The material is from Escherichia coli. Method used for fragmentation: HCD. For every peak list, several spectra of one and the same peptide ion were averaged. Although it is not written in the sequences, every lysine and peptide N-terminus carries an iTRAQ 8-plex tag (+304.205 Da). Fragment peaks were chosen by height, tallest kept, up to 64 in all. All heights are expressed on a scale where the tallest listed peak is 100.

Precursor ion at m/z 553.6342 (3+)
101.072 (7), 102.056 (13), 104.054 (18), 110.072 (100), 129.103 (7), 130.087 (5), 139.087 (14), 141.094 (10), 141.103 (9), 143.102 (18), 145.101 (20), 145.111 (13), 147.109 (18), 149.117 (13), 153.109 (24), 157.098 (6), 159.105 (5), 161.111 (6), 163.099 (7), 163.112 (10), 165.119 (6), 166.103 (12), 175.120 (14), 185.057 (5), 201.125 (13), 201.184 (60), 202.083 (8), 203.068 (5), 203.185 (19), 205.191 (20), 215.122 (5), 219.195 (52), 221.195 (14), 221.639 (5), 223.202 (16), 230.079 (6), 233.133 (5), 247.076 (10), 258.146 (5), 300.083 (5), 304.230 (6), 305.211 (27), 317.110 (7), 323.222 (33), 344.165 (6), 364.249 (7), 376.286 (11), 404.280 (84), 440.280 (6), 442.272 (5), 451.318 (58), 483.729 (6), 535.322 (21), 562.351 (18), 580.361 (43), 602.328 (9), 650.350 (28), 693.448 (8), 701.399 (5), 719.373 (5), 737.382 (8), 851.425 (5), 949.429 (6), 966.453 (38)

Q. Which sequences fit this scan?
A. VMDSNDLEK (confidence 0.99)

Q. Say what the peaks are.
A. 404.280 -> b1, 451.318 -> y1, 580.361 -> y2, 966.453 -> b6, 650.350 -> b3, 305.211 -> tag ion, 535.322 -> b2, 562.351 -> y2-H2O, 104.054 -> Imm-M, 102.056 -> Imm-E, 376.286 -> a1, 737.382 -> b4, 693.448 -> y3, 317.110 -> int. DSN, 949.429 -> b6-NH3, 719.373 -> b4-H2O, 851.425 -> b5

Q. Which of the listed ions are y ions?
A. y1, y2 and y3.